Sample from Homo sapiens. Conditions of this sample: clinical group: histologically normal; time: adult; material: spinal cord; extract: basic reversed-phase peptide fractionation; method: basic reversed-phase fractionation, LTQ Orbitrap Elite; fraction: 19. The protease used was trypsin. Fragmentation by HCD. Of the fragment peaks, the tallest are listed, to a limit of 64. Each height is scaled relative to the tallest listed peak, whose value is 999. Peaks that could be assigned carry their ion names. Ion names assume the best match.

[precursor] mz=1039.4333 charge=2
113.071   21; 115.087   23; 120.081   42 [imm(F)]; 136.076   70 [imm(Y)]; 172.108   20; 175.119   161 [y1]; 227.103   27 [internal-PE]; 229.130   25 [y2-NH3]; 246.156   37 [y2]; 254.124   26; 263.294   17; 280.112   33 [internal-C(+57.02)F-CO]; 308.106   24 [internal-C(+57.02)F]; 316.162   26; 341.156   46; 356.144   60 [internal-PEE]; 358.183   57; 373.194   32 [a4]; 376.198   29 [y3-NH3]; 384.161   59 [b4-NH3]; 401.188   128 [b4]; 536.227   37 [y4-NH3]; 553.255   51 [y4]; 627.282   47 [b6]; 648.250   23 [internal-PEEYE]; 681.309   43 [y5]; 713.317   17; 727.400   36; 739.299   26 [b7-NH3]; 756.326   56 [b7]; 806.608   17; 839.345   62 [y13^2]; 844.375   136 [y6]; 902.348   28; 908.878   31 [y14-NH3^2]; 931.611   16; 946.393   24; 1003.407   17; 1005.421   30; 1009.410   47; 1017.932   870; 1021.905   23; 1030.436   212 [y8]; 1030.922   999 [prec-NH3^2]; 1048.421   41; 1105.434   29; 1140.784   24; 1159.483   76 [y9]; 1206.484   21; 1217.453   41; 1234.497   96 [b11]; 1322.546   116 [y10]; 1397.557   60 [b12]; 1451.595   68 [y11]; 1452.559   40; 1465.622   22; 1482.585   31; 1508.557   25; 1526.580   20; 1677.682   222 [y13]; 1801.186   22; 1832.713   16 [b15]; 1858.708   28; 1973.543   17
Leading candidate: (+43.01)-SGGRPEEYEGEYQC(+57.02)FAR - 99%
Modifications: carbamylation on the N-terminus and carbamidomethylation on C14; Chemical formula: C87H124N26O32S; Theoretical neutral mass: 2076.8596 Da; Error: -3.6 ppm; Intensity explained: 64%; Cleavages seen: 10 of 16; Protein match: Neurofascin (NFASC, O94856); Residues: 105-121; Observed mass: 2076.852 Da; Residues the ladder does not order: S1-R4, P5-E6, G10-E11, C14-F15